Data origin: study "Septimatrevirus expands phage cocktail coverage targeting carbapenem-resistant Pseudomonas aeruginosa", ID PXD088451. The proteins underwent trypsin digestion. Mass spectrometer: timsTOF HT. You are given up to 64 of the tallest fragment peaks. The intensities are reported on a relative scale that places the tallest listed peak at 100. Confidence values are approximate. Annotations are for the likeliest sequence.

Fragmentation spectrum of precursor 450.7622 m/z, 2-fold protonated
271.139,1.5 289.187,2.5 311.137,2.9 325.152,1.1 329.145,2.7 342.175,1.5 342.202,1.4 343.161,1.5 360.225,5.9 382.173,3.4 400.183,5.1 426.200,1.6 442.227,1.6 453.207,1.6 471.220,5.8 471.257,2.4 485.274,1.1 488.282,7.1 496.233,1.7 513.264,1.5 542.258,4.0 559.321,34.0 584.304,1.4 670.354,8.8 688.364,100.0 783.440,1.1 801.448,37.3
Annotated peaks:
- 289.187: y3
- 360.225: y4
- 488.282: y5
- 559.321: y6
- 688.364: y7
- 801.448: y8
- 342.202: b3
- 471.257: y5-NH3
- 670.354: y7-H2O
- 783.440: y8-H2O
- 271.139: internal AQA
- 311.137: internal EAQ-H2O
- 329.145: internal EAQ
- 342.175: internal AQAA
- 400.183: internal EAQA
- 442.227: internal LEAQ
Best match: VLEAQAAAK 0.99
PTMs: none
Calculated monoisotopic mass: 899.5076 Da
Precursor error: +2.5 ppm
Bond coverage: 6 of 8
Measured neutral mass: 899.510 Da
Residues whose order the peaks leave open: A7-K9